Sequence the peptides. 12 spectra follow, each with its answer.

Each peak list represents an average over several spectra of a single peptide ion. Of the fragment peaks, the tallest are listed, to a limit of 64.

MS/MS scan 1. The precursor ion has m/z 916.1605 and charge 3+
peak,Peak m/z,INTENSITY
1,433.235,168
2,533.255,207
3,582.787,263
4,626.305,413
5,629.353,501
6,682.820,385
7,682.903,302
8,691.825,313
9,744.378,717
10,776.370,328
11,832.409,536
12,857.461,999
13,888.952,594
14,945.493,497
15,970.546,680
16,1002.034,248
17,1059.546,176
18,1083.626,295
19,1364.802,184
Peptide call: KVC(+57.02)TYYHLVSMPAILLIDPVTGQK
Chance of being right: 90%
Competing matches: none close
Modified residues: carbamidomethylation on C3
Theoretical neutral mass: 2745.4598 Da
Bond coverage: 10 of 23
Explained peaks: y4 at 433.235, b8^2+ at 533.255, b9^2+ at 582.787, b10^2+ at 626.305, y6 at 629.353, b11-18^2+ at 682.820, y13^2+ at 682.903, b11^2+ at 691.825, y7 at 744.378, b14^2+ at 832.409, y8 at 857.461, b15^2+ at 888.952, b16^2+ at 945.493, y9 at 970.546, b17^2+ at 1002.034, b18^2+ at 1059.546, y10 at 1083.626, y13 at 1364.802

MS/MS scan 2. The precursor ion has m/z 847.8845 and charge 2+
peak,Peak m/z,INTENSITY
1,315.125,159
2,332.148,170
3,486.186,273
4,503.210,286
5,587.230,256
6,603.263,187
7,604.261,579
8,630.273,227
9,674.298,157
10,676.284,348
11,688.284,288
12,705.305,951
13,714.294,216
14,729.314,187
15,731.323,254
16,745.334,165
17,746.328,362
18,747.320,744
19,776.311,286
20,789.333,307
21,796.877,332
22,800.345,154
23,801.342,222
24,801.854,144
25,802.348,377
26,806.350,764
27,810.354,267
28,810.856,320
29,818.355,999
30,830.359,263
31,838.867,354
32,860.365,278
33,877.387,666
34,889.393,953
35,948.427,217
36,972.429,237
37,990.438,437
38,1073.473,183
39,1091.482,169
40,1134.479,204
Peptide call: IFGDQDAAATTTGNQQG
Chance of being right: 99%
Competing matches: none close
Modified residues: none
Theoretical neutral mass: 1693.7544 Da
Bond coverage: 9 of 16
Explained peaks: y3-17 at 315.125, y3 at 332.148, y5-17 at 486.186, y5 at 503.210, y6-17 at 587.230, y6 at 604.261, b6 at 676.284, y7-17 at 688.284, y7 at 705.305, b7-18 at 729.314, b7 at 747.320, y8-17 at 789.333, b8-18 at 800.345, y8 at 806.350, b8 at 818.355, prec-18^2+ at 838.867, y9-17 at 860.365, y9 at 877.387, b9 at 889.393, y10 at 948.427, b10-18 at 972.429, b10 at 990.438, b11-18 at 1073.473, b11 at 1091.482, y12 at 1134.479

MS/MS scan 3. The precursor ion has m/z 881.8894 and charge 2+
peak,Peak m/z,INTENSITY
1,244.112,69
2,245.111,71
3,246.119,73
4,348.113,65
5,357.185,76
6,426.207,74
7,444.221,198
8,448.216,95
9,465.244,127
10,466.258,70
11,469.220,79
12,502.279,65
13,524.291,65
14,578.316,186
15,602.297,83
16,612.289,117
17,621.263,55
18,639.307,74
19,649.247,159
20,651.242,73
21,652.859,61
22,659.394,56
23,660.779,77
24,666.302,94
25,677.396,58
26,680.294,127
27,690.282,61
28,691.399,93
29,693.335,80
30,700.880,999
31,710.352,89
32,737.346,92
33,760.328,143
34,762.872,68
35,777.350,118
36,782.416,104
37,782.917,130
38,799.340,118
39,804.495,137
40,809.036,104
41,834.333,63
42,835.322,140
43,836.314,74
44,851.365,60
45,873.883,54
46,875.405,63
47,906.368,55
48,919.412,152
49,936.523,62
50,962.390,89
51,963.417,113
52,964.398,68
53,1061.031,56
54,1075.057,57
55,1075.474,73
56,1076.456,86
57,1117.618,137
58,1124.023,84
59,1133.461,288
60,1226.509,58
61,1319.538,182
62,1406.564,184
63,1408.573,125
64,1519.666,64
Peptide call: GWISWGNYC(+57.02)DMVFK
Chance of being right: 99%
Competing matches: none close
Modified residues: carbamidomethylation on C9
Theoretical neutral mass: 1761.7643 Da
Bond coverage: 9 of 13
Explained peaks: b2 at 244.112, b3 at 357.185, b4-18 at 426.207, b4 at 444.221, y4 at 524.291, b5-18 at 612.289, y5 at 639.307, y10-18^2+ at 651.242, y12^2+ at 760.328, y6 at 799.340, y7 at 962.390, b8 at 964.398, y8 at 1076.456, y9 at 1133.461, y10 at 1319.538, y11 at 1406.564, y12 at 1519.666

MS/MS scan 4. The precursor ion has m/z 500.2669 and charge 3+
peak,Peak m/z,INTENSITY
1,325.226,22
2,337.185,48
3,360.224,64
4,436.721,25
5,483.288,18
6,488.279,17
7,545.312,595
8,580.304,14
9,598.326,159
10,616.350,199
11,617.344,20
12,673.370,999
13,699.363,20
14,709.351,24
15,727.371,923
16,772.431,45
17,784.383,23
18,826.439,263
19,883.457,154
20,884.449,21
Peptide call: KPVASDEVGAGQGGVK
Chance of being right: 99%
Competing matches: none close
Modified residues: none
Theoretical neutral mass: 1497.7787 Da
Bond coverage: 9 of 15
Explained peaks: b3 at 325.226, y8^2+ at 337.185, y4 at 360.224, b5 at 483.288, y5 at 488.279, y6 at 545.312, b6-18 at 580.304, b6 at 598.326, y7 at 616.350, y7 iso1 at 617.344, y8 at 673.370, a7 at 699.363, b7-18 at 709.351, b7 at 727.371, y9 at 772.431, b8 at 826.439, b9 at 883.457, y10-17 at 884.449

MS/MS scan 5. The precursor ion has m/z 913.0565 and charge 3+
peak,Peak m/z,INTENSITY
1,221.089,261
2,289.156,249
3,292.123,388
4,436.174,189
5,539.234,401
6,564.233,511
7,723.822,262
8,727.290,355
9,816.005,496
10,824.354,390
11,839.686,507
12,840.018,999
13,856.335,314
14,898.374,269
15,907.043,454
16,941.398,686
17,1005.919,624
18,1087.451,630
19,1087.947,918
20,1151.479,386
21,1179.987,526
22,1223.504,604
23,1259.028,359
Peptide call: GYASGQYESFSDRPDYPEFHDGGR
Chance of being right: 90%
Competing matches: none close
Modified residues: none
Theoretical neutral mass: 2736.1477 Da
Bond coverage: 10 of 23
Explained peaks: b2 at 221.089, y3 at 289.156, b3 at 292.123, b5 at 436.174, y9^2+ at 539.234, b6 at 564.233, b7 at 727.290, y21^3+ at 816.005, y14^2+ at 824.354, y22^3+ at 839.686, y22^3+ iso1 at 840.018, b8 at 856.335, prec-18^3+ at 907.043, y16^2+ at 941.398, y17^2+ at 1005.919, y18^2+ at 1087.451, y18^2+ iso1 at 1087.947, y19^2+ at 1151.479, y20^2+ at 1179.987, y21^2+ at 1223.504, y22^2+ at 1259.028

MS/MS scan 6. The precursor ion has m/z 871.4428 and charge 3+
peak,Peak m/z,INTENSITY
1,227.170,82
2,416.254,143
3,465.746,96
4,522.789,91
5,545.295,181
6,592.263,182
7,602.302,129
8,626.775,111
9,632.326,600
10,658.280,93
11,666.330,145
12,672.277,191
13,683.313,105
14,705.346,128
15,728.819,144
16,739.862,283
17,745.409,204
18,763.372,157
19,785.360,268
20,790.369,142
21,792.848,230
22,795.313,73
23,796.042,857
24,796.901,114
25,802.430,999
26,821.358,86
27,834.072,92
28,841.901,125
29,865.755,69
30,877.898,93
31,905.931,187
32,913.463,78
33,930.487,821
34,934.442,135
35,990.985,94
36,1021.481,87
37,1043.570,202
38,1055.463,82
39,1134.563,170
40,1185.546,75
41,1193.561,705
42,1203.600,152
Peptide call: ILPADSEHSAIFQC(+57.02)IQGLSEGALR
Chance of being right: 99%
Competing matches: none close
Modified residues: carbamidomethylation on C14
Theoretical neutral mass: 2611.3064 Da
Bond coverage: 12 of 23
Explained peaks: b2 at 227.170, y4 at 416.254, y9^2+ at 465.746, y5 at 545.295, y11^2+ at 602.302, y6 at 632.326, y12^2+ at 666.330, b13^2+ at 705.346, y13^2+ at 739.862, y7 at 745.409, b14^2+ at 785.360, y22^3+ at 796.042, y8 at 802.430, b15^2+ at 841.901, prec-17^3+ at 865.755, b16^2+ at 905.931, y9-17 at 913.463, y9 at 930.487, b17^2+ at 934.442, b18^2+ at 990.985, b10 at 1021.481, y10 at 1043.570, b11 at 1134.563, y22^2+ at 1193.561, y11 at 1203.600

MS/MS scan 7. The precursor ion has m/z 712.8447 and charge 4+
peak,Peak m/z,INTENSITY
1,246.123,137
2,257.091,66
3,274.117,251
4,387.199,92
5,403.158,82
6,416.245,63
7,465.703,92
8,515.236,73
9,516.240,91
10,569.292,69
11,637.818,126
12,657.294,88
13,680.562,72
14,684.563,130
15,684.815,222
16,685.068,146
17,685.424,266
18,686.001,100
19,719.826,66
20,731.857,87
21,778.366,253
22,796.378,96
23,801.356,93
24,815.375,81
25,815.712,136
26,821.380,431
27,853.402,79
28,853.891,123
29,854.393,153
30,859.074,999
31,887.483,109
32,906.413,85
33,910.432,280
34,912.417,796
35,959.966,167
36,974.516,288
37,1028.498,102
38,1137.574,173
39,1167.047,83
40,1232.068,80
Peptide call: IC(+57.02)LEGGYHVLDESTHYSSDLRPTAK
Chance of being right: 99%
Competing matches: none close
Modified residues: carbamidomethylation on C2
Theoretical neutral mass: 2847.3498 Da
Bond coverage: 16 of 24
Explained peaks: a2 at 246.123, b2 at 274.117, b3 at 387.199, internal C(+57.02)LE at 403.158, y4 at 416.245, b8^2+ at 465.703, b9^2+ at 515.236, b4 at 516.240, y10^2+ at 569.292, y11^2+ at 637.818, y24^4+ at 684.563, b12-18^2+ at 684.815, y6 at 685.424, y18^3+ at 686.001, y13^2+ at 731.857, y21^3+ at 778.366, y14^2+ at 796.378, y22^3+ at 821.380, y15^2+ at 853.891, y15^2+ iso1 at 854.393, y23^3+ at 859.074, y8 at 887.483, y16^2+ at 910.432, y24^3+ at 912.417, y17^2+ at 959.966, y9 at 974.516, y18^2+ at 1028.498, y10 at 1137.574, y21^2+ at 1167.047

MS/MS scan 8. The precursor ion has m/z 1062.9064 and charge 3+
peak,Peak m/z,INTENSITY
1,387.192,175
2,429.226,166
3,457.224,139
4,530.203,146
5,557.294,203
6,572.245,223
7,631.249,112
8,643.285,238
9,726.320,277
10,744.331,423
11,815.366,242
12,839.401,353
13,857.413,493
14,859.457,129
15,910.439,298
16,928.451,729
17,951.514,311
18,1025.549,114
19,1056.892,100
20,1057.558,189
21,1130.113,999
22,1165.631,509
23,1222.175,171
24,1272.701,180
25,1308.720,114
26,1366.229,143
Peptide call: LDDIDATLAPLFPSHPVAALSALSTLGLPDR
Chance of being right: 90%
Competing matches: none close
Modified residues: none
Theoretical neutral mass: 3185.6972 Da
Bond coverage: 9 of 30
Explained peaks: y3 at 387.192, a4 at 429.226, b4 at 457.224, y5 at 557.294, b5 at 572.245, b6 at 643.285, b7-18 at 726.320, b7 at 744.331, b8-18 at 839.401, b8 at 857.413, b9-18 at 910.439, b9 at 928.451, y19^2+ at 951.514, y10-17 at 1025.549, prec-18^3+ at 1056.892, y22^2+ at 1130.113, y23^2+ at 1165.631, y24^2+ at 1222.175, y25^2+ at 1272.701

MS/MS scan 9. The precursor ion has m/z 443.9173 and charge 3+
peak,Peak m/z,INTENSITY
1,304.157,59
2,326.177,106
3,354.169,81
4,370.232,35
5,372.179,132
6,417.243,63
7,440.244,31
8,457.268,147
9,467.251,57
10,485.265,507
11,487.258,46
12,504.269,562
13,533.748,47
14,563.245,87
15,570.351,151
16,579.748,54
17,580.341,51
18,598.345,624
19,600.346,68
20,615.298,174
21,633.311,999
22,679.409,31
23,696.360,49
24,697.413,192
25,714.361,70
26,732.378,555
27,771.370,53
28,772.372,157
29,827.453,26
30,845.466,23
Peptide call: KGADILVESLER
Chance of being right: 99%
Competing matches: none close
Modified residues: none
Theoretical neutral mass: 1328.7300 Da
Bond coverage: 7 of 11
Explained peaks: y2 at 304.157, b4-18 at 354.169, b4 at 372.179, y3 at 417.243, a5 at 457.268, b5-18 at 467.251, b5 at 485.265, y4 at 504.269, a6 at 570.351, b6-18 at 580.341, b6 at 598.345, y5-18 at 615.298, y5 at 633.311, b7-18 at 679.409, b7 at 697.413, y6-18 at 714.361, y6 at 732.378, y7-18 at 827.453, y7 at 845.466

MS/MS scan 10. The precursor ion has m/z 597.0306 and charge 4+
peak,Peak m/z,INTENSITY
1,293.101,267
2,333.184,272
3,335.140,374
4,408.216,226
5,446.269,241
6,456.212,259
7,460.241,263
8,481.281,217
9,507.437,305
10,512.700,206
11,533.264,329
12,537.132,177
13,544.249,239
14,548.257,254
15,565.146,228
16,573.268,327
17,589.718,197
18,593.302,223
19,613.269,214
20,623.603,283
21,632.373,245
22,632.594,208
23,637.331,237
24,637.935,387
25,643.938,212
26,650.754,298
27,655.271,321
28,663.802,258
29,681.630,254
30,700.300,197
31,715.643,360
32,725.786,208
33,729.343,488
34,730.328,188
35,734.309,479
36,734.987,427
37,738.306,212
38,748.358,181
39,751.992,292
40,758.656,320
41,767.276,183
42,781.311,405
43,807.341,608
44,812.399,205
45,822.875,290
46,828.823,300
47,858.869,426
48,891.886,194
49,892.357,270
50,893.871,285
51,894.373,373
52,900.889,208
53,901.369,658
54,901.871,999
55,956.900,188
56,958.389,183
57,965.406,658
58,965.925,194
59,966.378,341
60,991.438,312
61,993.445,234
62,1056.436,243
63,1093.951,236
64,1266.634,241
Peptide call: IASALQSTGHHYEGGFWSDGHK
Chance of being right: 90%
Competing matches: none close
Modified residues: none
Theoretical neutral mass: 2384.0934 Da
Bond coverage: 8 of 21
Explained peaks: y4 at 456.212, y17^3+ at 643.938, y18^3+ at 681.630, y6 at 729.343, y20^3+ at 734.309, y14^2+ at 807.341, b9-17 at 812.399, y16-18^2+ at 892.357, y16^2+ at 901.369, y16^2+ iso1 at 901.871, b18-17^2+ at 956.900, y17^2+ at 965.406, b12 at 1266.634

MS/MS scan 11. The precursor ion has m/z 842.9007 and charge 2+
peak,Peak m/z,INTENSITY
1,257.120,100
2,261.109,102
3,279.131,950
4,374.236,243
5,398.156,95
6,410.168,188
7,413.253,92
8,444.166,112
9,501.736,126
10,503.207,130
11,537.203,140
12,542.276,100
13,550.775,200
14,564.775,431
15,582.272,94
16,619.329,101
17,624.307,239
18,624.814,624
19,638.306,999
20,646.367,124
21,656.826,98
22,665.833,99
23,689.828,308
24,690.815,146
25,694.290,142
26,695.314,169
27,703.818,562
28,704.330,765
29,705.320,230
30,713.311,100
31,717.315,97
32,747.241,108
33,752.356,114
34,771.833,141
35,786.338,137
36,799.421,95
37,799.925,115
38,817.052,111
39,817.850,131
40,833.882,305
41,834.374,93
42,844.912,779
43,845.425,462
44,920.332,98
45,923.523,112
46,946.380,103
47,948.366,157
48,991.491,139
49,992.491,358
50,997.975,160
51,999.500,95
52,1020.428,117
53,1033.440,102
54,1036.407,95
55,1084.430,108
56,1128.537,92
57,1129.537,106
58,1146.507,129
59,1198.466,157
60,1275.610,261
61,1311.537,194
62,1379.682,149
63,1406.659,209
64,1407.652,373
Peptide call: LFILDHHDHFMPY
Chance of being right: 99%
Competing matches: none close
Modified residues: none
Theoretical neutral mass: 1683.7868 Da
Bond coverage: 9 of 12
Explained peaks: y2 at 279.131, b3 at 374.236, y3 at 410.168, b9^2+ at 564.775, b10^2+ at 638.306, y5 at 694.290, b11^2+ at 703.818, b11^2+ iso1 at 704.330, b12^2+ at 752.356, y12^2+ at 786.338, prec-18^2+ at 833.882, prec-17^2+ at 834.374, y7 at 946.380, b8 at 991.491, b9 at 1128.537, b9 iso1 at 1129.537, y9 at 1198.466, b10 at 1275.610, y10 at 1311.537, b11 at 1406.659

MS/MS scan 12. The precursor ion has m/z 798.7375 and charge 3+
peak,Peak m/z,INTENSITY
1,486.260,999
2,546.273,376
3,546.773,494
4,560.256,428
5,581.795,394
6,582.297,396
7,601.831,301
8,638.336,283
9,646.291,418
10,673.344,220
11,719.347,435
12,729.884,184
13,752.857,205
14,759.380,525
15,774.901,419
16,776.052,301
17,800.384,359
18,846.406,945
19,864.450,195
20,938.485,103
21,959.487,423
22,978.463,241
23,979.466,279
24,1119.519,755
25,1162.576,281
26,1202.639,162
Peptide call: KNEQMYALLAIC(+57.02)LSLC(+57.02)PQNK
Chance of being right: 90%
Competing matches: none close
Modified residues: carbamidomethylation on C12 and carbamidomethylation on C16
Theoretical neutral mass: 2393.1905 Da
Bond coverage: 9 of 19
Explained peaks: y4 at 486.260, b9^2+ at 546.273, b9^2+ iso1 at 546.773, y9^2+ at 560.256, b10^2+ at 581.795, b10^2+ iso1 at 582.297, b11^2+ at 638.336, y5 at 646.291, y6 at 759.380, b13^2+ at 774.901, y7 at 846.406, y8 at 959.487, b8 at 978.463, b8 iso1 at 979.466, y9 at 1119.519, b10 at 1162.576

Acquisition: The analysed material came from Zea mays. Ions fragmented via CID.